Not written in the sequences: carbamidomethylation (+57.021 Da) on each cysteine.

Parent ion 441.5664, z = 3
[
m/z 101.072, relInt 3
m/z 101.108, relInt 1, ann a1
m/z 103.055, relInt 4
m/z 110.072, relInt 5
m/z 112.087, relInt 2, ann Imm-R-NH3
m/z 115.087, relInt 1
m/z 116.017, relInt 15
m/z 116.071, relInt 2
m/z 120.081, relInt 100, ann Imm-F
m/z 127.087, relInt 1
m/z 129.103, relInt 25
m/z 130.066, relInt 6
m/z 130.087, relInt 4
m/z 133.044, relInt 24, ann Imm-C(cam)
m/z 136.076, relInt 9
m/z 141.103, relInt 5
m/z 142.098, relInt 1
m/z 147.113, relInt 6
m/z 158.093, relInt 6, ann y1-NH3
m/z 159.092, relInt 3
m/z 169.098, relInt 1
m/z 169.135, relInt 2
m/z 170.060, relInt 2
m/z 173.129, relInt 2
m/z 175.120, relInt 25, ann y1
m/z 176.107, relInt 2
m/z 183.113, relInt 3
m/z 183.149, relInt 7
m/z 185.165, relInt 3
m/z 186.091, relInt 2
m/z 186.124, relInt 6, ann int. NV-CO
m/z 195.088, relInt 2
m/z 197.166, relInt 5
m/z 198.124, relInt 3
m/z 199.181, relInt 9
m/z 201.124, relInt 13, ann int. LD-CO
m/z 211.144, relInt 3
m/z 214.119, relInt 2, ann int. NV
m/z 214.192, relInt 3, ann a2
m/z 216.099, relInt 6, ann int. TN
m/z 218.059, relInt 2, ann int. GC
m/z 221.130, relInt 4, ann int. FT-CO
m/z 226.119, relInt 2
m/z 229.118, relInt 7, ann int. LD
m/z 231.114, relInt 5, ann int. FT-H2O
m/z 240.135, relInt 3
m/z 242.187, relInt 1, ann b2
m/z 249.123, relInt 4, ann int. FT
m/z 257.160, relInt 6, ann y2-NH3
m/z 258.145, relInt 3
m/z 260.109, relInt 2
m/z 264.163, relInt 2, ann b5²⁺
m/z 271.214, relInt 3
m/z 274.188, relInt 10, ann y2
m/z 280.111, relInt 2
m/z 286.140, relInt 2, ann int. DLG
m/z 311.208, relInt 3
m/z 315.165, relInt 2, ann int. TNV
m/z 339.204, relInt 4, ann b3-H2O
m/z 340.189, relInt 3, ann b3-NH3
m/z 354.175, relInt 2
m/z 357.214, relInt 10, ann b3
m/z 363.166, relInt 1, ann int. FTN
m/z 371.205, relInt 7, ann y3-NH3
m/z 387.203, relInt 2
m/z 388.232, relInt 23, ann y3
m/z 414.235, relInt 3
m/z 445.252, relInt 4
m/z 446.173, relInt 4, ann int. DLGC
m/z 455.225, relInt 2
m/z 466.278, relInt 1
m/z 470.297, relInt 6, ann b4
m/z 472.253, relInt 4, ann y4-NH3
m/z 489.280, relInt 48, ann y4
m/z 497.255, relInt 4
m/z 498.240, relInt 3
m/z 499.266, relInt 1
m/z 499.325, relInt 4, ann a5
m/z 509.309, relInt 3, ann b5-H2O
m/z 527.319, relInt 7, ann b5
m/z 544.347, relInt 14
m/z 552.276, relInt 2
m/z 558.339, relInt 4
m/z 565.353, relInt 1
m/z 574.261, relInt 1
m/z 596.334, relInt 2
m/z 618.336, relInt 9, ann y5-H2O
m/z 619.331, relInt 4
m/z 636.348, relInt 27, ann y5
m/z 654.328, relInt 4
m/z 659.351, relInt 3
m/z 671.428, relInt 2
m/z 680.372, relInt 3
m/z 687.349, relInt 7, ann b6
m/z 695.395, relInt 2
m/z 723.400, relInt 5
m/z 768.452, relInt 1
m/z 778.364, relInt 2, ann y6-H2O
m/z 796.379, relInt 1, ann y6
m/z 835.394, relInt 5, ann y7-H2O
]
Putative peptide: KLDLGCFTNVR, secure, 99%
Modifications: only the fixed ones
Chemical formula: C57H95N17O17S
Intensity explained: 64%
From protein: Small ribosomal subunit protein uS14m (mrp2, Q7SF85)
Protein positions: 8-18
Taxon: Neurospora crassa
Precursor neutral mass: 1321.677 Da

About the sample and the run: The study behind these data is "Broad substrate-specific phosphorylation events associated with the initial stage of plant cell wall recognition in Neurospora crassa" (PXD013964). This sample is of Neurospora crassa origin. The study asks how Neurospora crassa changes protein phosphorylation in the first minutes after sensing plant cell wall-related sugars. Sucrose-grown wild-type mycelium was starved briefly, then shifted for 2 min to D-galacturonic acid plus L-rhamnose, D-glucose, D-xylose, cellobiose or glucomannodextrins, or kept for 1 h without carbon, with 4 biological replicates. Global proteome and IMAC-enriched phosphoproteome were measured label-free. Experimental condition: strain: FGSC 2489; genotype: wild type; medium: Vogel's salts, pre-grown on 2% sucrose; treatment: cellobiose; dose: 0.5%; time: 2 minute. The protease here was trypsin. The instrument in this experiment was Q Exactive.